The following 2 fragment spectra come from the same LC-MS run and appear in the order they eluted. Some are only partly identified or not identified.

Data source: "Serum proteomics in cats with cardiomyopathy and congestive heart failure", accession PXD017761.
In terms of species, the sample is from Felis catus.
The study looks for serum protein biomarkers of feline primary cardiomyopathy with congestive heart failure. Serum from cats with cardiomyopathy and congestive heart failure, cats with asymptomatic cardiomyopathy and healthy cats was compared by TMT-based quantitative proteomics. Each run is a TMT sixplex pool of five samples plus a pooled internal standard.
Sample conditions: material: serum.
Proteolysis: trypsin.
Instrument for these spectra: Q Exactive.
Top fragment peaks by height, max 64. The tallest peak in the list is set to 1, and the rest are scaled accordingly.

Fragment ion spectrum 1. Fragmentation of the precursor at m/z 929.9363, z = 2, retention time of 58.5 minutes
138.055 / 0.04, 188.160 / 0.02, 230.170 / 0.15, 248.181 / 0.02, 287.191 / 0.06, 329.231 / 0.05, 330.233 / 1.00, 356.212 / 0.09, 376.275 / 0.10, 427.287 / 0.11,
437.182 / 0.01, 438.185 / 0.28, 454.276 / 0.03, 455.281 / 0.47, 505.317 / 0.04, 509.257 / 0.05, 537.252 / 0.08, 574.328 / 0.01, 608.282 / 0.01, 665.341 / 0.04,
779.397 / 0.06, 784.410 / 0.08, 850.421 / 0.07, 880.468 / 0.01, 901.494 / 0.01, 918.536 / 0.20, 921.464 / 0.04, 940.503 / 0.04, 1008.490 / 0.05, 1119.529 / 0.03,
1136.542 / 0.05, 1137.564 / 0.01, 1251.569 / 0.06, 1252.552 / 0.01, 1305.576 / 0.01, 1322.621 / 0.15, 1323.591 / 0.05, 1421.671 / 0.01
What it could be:
* (+229.16)-GC(+47.98)VADQSAANC(+57.02)EK(+229.16), 0.90
PTMs: a TMT 6/10/11-plex tag on the N-terminus, trioxidation on C2, carbamidomethylation on C11 and a TMT 6/10/11-plex tag on K13
Precursor error: -1.2 ppm
Bond coverage: 12 of 12
Assignments:
| m/z | ion |
|---|---|
| 230.17 | intact tag |
| 287.19 | b1 |
| 376.28 | y1 |
| 438.19 | b2 |
| 505.32 | y2 |
| 509.26 | a3 |
| 537.25 | b3 |
| 608.28 | b4 |
| 665.34 | y3 |
| 779.40 | y4 |
| 850.42 | y5 |
| 921.46 | y6 |
| 1008.49 | y7 |
| 1119.53 | y8-NH3 |
| 1136.54 | y8 |
| 1251.57 | y9 |
| 1305.58 | y10-NH3 |
| 1322.62 | y10 |
| 1421.67 | y11 |

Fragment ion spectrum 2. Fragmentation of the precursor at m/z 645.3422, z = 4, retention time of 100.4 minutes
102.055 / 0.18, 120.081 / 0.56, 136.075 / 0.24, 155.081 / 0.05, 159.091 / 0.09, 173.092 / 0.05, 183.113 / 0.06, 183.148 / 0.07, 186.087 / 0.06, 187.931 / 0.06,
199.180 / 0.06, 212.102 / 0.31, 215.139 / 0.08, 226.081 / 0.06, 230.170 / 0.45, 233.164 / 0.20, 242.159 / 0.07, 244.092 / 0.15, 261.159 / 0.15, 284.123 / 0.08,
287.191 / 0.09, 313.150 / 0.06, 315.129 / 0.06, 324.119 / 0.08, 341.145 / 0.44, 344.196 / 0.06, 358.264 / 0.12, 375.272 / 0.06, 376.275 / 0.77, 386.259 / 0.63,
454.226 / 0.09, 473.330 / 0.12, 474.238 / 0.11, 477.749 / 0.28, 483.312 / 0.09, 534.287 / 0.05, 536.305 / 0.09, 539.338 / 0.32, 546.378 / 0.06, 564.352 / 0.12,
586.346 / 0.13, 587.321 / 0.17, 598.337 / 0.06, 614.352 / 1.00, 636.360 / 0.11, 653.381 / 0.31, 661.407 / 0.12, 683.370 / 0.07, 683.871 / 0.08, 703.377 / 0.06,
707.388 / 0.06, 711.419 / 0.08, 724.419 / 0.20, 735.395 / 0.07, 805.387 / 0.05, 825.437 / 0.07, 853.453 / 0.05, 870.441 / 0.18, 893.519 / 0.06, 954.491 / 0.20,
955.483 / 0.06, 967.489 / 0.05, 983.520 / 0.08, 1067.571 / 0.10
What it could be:
* (+229.16)-GVPMP(+15.99)NELIFITAN(-17.03)EANYK(+229.16), 0.30
* (+229.16)-GVPM(+15.99)PN(-17.03)ELIFITANEANYK(+229.16), 0.05
The fragments leave the site open.
Assignments, taking the likeliest candidate:
| m/z | ion |
|---|---|
| 102.06 | imm E |
| 120.08 | imm F |
| 136.08 | imm Y |
| 155.08 | internal TA-H2O |
| 173.09 | internal TA |
| 186.09 | internal AN |
| 215.14 | internal IT |
| 226.08 | internal NE-H2O |
| 230.17 | intact tag |
| 233.16 | internal IF-CO |
| 244.09 | internal NE |
| 261.16 | internal IF |
| 287.19 | b1 |
| 315.13 | internal EAN |
| 358.26 | a2 |
| 376.28 | y1 |
| 386.26 | b2 |
| 483.31 | b3 |
| 539.34 | y2 |
| 614.35 | b4 |
| 636.36 | y3-NH3 |
| 653.38 | y3 |
| 707.39 | y4-NH3 |
| 724.42 | y4 |
| 853.45 | y5 |